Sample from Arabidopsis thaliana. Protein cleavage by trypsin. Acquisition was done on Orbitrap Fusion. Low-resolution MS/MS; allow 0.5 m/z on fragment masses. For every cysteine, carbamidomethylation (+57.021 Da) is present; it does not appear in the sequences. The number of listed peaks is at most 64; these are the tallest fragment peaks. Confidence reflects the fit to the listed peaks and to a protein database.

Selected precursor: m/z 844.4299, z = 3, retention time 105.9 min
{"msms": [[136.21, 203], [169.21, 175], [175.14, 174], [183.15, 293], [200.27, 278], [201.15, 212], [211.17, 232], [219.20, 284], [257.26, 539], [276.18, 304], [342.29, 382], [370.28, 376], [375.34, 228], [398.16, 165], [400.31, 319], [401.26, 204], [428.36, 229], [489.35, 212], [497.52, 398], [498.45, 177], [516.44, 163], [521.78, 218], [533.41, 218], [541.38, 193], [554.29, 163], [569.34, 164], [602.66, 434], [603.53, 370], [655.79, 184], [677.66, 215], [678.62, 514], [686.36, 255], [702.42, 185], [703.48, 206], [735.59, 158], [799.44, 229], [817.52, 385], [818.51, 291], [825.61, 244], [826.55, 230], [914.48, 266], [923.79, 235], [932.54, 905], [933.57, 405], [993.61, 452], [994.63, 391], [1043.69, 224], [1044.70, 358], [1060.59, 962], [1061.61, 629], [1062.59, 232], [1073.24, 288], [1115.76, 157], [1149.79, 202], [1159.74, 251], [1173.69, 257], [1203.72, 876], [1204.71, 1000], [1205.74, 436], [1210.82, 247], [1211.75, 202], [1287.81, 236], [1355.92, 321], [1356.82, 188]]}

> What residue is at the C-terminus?
Residue: arginine (R).

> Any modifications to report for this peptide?
None to report.

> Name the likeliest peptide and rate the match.
AANIYGLDILAENIQDDVNNVTR 0.99

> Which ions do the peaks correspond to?
* 136.21 = imm(Y)
* 175.14 = y1
* 257.26 = b3
* 276.18 = y2
* 342.29 = a4
* 370.28 = b4
* 375.34 = y3
* 489.35 = y4
* 533.41 = b5
* 686.36 = b7-NH3
* 702.42 = y6
* 703.48 = b7
* 735.59 = y13-H2O++
* 799.44 = y7-H2O
* 817.52 = y7
* 914.48 = y8-H2O or b9-NH3
* 932.54 = y8
* 933.57 = y8 isotope
* 1044.70 = b10
* 1060.59 = y9
* 1061.61 = y9 isotope
* 1115.76 = b11
* 1173.69 = y10
* 1287.81 = y11

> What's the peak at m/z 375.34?
You are looking at y3 at m/z 375.34, which corresponds to the last 3 residues (VTR), charge 1+.

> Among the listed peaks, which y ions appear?
y1, y2, y3, y4, y6, y7, y8, y9, y10 and y11.